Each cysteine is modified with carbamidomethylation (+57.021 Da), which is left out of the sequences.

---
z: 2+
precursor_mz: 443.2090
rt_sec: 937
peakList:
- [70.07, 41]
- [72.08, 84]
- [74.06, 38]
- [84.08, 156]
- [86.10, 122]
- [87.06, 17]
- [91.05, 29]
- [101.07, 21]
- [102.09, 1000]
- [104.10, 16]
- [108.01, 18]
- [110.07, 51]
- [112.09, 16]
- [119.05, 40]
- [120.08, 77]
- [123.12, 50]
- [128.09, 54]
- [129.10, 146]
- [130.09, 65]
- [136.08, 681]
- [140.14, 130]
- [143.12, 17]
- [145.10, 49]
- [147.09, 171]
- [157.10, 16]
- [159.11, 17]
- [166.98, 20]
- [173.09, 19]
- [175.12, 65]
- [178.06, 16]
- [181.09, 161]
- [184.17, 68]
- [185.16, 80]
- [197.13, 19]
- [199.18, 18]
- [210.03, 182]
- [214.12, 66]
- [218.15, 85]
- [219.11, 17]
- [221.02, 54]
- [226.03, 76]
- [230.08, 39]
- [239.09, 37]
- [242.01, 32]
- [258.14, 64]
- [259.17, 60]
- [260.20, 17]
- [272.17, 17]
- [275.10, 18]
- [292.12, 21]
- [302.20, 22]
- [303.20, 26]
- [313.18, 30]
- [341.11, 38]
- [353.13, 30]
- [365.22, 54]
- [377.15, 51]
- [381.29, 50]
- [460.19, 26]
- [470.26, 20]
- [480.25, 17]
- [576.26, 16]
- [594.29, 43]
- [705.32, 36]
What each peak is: 218.15 = y(2) | 365.22 = y(3) | 480.25 = y(4) | 594.29 = y(5) | 129.10 = y(1)-H2O | 130.09 = y(1)-NH3 | 705.32 = y(6)-NH3 | 275.10 = b(2)-NH3 | 377.15 = int. NDF | 87.06 = imm N | 101.07 = imm Q | 120.08 = imm F | 136.08 = imm Y
Proposed peptide: YQNDFAK
Assignment confidence: 98%
Alternative assignments: none
Mass error: +0.7 ppm
Matched intensity: 27%
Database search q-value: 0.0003
Source protein: Immunoglobulin A1 protease (iga, Q97QP7)
Position in protein: 1238-1244
Organism: Streptococcus pneumoniae
Observed mass: 884.403 Da

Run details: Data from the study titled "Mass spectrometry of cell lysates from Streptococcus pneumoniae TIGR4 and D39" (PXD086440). The study's record names Streptococcus pneumoniae TIGR4 and Streptococcus pneumoniae D39. Digest: trypsin. Which instrument? Q Exactive HF.